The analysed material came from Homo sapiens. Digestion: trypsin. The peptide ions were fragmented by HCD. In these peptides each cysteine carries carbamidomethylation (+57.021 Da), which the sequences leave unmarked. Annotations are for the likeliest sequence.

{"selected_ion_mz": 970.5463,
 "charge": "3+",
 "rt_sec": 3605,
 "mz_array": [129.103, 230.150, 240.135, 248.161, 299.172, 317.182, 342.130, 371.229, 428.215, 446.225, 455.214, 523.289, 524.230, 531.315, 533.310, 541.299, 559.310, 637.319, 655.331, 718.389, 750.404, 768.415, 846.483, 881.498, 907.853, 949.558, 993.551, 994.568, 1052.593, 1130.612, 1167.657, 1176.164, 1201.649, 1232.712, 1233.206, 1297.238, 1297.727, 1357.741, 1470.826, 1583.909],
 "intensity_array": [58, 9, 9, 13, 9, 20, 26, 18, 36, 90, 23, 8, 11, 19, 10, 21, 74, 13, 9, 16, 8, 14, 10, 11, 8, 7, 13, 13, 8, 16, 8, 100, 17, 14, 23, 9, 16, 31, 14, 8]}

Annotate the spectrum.
129.103,y1-H2O
230.150,y2-H2O
248.161,y2
299.172,b3-H2O
317.182,b3
342.130,internal PDE
371.229,internal KEI
428.215,b4-H2O
446.225,b4
455.214,internal EIPD
531.315,a5
533.310,y4
541.299,b5-H2O
559.310,b5
655.331,internal PDEISI
718.389,y6
846.483,y7
881.498,b17-H2O^2+
907.853,y24^3+
993.551,y8
1130.612,y9
1167.657,y21-NH3^2+
1176.164,y21^2+
1201.649,y10
1232.712,y22^2+
1233.206,y22^2+ M+1
1357.741,y12
1470.826,y13
1583.909,y14

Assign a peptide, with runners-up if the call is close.
#1 STKEIPDEISILLLGVAHFKGQWVTK: 99%